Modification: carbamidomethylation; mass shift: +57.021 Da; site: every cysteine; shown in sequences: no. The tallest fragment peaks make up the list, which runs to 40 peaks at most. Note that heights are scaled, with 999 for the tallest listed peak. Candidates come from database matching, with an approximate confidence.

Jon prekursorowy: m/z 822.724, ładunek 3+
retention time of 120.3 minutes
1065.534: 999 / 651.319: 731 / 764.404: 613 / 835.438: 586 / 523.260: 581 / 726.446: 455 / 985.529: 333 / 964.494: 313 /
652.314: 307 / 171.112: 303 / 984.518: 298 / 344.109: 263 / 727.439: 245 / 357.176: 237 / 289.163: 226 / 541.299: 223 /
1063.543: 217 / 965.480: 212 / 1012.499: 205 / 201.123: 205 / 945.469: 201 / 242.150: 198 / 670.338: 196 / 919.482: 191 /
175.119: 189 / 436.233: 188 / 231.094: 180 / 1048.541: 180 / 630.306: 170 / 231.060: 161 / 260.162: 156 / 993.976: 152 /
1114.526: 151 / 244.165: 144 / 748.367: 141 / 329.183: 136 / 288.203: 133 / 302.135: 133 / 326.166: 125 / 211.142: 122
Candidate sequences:
* AVADALETGEEDTVTEALQSFNR, 99%
Mods: none; Theoretical neutral mass: 2465.1558 Da; Intensity explained: 57%
Labelled peaks:
b2	171.112
y1	175.119
internal TV	201.123
b3	242.150
y2	289.163
internal TEA	302.135
y5++	326.166
a4	329.183
b4	357.176
y3	436.233
y4	523.260
b6	541.299
y5	651.319
b7	670.338
y6	764.404
y7	835.438
y8	964.494
y9	1065.534

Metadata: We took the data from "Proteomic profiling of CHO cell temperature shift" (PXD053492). Organism of origin: Cricetulus griseus. Enzyme: trypsin. The measurements used Orbitrap Eclipse as the mass spectrometer and HCD for fragmentation.